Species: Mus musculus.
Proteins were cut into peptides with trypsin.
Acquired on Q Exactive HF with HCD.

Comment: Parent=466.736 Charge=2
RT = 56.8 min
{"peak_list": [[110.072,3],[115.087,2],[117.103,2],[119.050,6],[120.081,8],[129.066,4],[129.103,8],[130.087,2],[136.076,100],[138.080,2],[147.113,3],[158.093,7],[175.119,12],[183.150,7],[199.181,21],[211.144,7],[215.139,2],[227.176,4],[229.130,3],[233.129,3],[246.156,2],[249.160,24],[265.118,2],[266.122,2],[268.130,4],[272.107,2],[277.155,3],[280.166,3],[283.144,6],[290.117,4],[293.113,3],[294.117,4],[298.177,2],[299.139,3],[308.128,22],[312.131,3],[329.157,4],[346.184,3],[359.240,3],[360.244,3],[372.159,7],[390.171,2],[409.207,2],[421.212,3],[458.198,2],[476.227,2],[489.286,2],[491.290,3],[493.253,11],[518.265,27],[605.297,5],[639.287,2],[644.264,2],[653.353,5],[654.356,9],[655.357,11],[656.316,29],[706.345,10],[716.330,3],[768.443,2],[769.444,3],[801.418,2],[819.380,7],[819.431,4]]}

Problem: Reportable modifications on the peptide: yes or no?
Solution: No reportable modification.

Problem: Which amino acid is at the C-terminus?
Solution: It is arginine (R).

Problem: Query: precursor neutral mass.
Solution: 931.457 Da; that is (m/z − 1.00728) times 2.

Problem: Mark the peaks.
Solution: 175.119 = y1, 346.184 = y3, 493.253 = y4, 656.316 = y5, 819.380 = y6, 277.155 = b2, 158.093 = y1-NH3, 329.157 = y3-NH3, 476.227 = y4-NH3, 639.287 = y5-NH3, 249.160 = a2, 120.081 = imm(F), 136.076 = imm(Y)

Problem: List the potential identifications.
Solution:
- LYYFNGR, 0.99

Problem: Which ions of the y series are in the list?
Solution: y1, y3, y4, y5 and y6.

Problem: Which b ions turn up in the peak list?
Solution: b2.